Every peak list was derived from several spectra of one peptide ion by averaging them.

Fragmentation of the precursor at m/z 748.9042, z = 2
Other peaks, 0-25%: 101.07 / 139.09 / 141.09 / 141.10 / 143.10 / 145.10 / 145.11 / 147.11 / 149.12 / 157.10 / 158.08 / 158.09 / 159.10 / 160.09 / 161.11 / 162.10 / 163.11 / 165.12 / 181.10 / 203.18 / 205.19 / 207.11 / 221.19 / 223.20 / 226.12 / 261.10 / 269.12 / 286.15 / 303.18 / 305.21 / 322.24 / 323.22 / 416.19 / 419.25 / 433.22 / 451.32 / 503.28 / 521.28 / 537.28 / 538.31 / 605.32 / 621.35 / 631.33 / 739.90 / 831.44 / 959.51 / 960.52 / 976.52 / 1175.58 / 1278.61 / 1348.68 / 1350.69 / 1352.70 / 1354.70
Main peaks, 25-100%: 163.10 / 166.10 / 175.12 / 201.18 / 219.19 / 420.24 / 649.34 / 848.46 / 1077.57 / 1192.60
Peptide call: (itraq8)-DTQPTLSFQR
Match probability: 99%
Chemical formula: C58[13C]7H105N18[15N]O21
Calculated mass: 1495.7938 Da
Matched intensity: 46%
Cleavages seen: 6 of 9
Interpreted peaks:
- y1, 175.12
- y2, 303.18
- y4, 537.28
- y7, 848.46
- y8, 976.52
- y9, 1077.57
- b1, 420.24
- b2, 521.28
- b3, 649.34
- b6, 960.52
- y1-17, 158.09
- y2-17, 286.15
- y3-17, 433.22
- y7-17, 831.44
- y8-17, 959.51
- b2-18, 503.28
- b3-18, 631.33
- a3, 621.35
- precursor-18^2+, 739.90
- internal QP, 226.12
- immonium Q, 101.07
- tag ion, 305.21

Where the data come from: Taxonomy: Escherichia coli. Dissociation method: HCD.